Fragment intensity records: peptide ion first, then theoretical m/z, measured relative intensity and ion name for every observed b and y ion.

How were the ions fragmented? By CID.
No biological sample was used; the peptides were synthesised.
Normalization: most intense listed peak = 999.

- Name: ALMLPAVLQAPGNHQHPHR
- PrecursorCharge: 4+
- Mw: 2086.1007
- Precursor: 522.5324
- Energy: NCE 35
picco 175.119: 2 "y1"
picco 185.128: 47 "b2"
picco 271.141: 22 "y6+++"
picco 312.178: 1 "y2"
picco 316.169: 42 "b3"
picco 328.162: 3 "y8+++"
picco 360.513: 17 "y9+++"
picco 384.192: 10 "y10+++"
picco 406.207: 4 "y6++"
picco 409.231: 4 "y3"
picco 426.878: 15 "y11+++"
picco 429.253: 96 "b4"
picco 463.229: 3 "y7++"
picco 464.573: 25 "y12+++"
picco 497.596: 9 "y13+++"
picco 540.266: 91 "y9++"
picco 546.290: 5 "y4"
picco 553.626: 633 "y15+++"
picco 560.300: 1 "b16+++"
picco 575.784: 45 "y10++"
picco 591.320: 206 "y16+++"
picco 592.651: 3 "b17+++"
picco 597.343: 3 "b6"
picco 635.000: 999 "y17+++"
picco 639.814: 45 "y11++"
picco 674.348: 7 "y5"
picco 696.356: 38 "y12++"
picco 696.411: 38 "b7"
picco 707.387: 2 "b14++"
picco 745.890: 6 "y13++"
picco 771.417: 2 "b15++"
picco 781.408: 3 "y14++"
picco 809.495: 6 "b8"
picco 829.935: 55 "y15++"
picco 839.946: 2 "b16++"
picco 888.472: 1 "b17++"
picco 925.450: 1 "y7"
picco 937.554: 4 "b9"
picco 951.997: 1 "y17++"
picco 957.002: 1 "b18++"
picco 1008.539: 1 "y18++"
picco 1008.591: 1 "b10"
END

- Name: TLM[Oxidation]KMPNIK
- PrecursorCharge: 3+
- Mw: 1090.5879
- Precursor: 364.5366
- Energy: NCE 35
picco 147.113: 12 "y1"
picco 215.139: 108 "b2"
picco 236.150: 34 "y4++"
picco 245.638: 14 "b4++"
picco 260.197: 6 "y2"
picco 311.159: 35 "b5++"
picco 374.240: 7 "y3"
picco 416.706: 9 "b7++"
picco 439.235: 999 "y7++"
picco 471.293: 197 "y4"
picco 473.248: 23 "b8++"
picco 490.269: 20 "b4"
picco 495.777: 146 "y8++"
picco 602.333: 21 "y5"
picco 621.310: 6 "b5"
picco 718.363: 1 "b6"
picco 730.428: 2 "y6"
picco 832.406: 1 "b7"
picco 877.463: 1 "y7"
END

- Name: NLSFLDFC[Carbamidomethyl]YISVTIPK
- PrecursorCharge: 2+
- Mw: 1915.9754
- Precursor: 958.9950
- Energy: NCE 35
picco 315.166: 32 "b3"
picco 357.250: 154 "y3"
picco 458.297: 270 "y4"
picco 462.235: 145 "b4"
picco 557.366: 353 "y5"
picco 575.319: 252 "b5"
picco 614.326: 71 "y10++"
picco 644.398: 438 "y6"
picco 671.839: 194 "y11++"
picco 690.346: 401 "b6"
picco 728.381: 143 "y12++"
picco 757.482: 999 "y7"
picco 845.431: 629 "y14++"
picco 901.974: 608 "y15++"
picco 920.545: 754 "y8"
picco 997.445: 161 "b8"
picco 1080.576: 543 "y9"
picco 1160.508: 161 "b9"
picco 1227.644: 450 "y10"
picco 1273.592: 235 "b10"
picco 1342.671: 836 "y11"
picco 1360.624: 305 "b11"
picco 1455.755: 248 "y12"
picco 1560.740: 498 "b13"
picco 1602.824: 189 "y13"
picco 1673.824: 474 "b14"
picco 1689.856: 154 "y14"
picco 1770.877: 121 "b15"
END

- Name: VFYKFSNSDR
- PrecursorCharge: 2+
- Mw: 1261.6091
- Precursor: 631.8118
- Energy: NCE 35
picco 247.144: 163 "b2"
picco 290.146: 11 "y2"
picco 343.189: 2 "b5++"
picco 363.164: 2 "y6++"
picco 377.178: 24 "y3"
picco 410.207: 84 "b3"
picco 427.212: 105 "y7++"
picco 487.243: 6 "b8++"
picco 491.221: 56 "y4"
picco 508.743: 565 "y8++"
picco 538.302: 53 "b4"
picco 544.756: 9 "b9++"
picco 578.253: 408 "y5"
picco 582.278: 241 "y9++"
picco 685.371: 103 "b5"
picco 725.321: 999 "y6"
picco 772.403: 24 "b6"
picco 853.416: 275 "y7"
picco 886.446: 17 "b7"
picco 973.478: 5 "b8"
picco 1016.480: 245 "y8"
picco 1088.505: 100 "b9"
picco 1163.548: 6 "y9"
END